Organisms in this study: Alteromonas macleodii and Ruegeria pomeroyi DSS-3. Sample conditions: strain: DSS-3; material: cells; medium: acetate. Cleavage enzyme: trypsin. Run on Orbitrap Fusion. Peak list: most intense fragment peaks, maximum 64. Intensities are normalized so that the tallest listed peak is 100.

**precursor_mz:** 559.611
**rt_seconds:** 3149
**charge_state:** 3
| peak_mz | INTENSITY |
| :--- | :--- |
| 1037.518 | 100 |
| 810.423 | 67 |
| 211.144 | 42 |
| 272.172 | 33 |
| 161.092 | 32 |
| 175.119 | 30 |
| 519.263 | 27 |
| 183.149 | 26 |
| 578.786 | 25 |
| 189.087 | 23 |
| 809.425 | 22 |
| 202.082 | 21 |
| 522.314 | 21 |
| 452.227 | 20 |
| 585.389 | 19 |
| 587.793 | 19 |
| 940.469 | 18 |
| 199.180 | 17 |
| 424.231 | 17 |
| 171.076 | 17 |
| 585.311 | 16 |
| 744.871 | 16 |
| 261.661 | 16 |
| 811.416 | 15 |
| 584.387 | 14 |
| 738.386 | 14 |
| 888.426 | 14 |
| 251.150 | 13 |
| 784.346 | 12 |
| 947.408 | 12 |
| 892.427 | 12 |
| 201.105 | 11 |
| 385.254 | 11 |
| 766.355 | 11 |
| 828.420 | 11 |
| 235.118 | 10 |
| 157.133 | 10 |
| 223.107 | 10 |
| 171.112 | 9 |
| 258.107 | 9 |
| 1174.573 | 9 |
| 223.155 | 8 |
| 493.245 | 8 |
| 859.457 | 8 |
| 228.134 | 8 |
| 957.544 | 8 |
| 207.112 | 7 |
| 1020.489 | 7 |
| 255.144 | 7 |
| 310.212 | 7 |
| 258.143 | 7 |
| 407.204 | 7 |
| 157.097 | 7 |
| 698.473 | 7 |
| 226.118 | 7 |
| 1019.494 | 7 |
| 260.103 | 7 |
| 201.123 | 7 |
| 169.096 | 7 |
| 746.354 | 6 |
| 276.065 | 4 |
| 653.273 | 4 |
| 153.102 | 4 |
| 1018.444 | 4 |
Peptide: STSNIHPMASEHLPR (very high, 99%)
Theoretical neutral mass: 1675.8100 Da; Matched intensity: 61%; Cleavages seen: 10 of 14; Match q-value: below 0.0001; From protein: Uncharacterized protein (SPO0644, Q5LVQ6); Position in protein: 2-16; Precursor neutral mass: 1675.811 Da; Stretches of unproven order: S1-T2, S3-I5, S10-E11
Identified fragments:
1037.518	y9
211.144	internal-LP
272.172	y2
161.092	a2
175.119	y1
519.263	y9^2+
183.149	internal-LP-CO
578.786	y10-H2O^2+
189.087	b2
809.425	y7
202.082	internal-SN
522.314	y4
452.227	internal-SNIH
587.793	y10^2+
940.469	y8
171.076	b2-H2O
744.871	y13^2+
261.661	y4^2+
738.386	y6
251.150	internal-IH
385.254	y3
235.118	internal-HP
258.107	b3-H2O
1174.573	y10
223.155	internal-IH-CO
228.134	internal-NI
1020.489	y9-NH3
255.144	y2-NH3
653.273	internal-PMASEH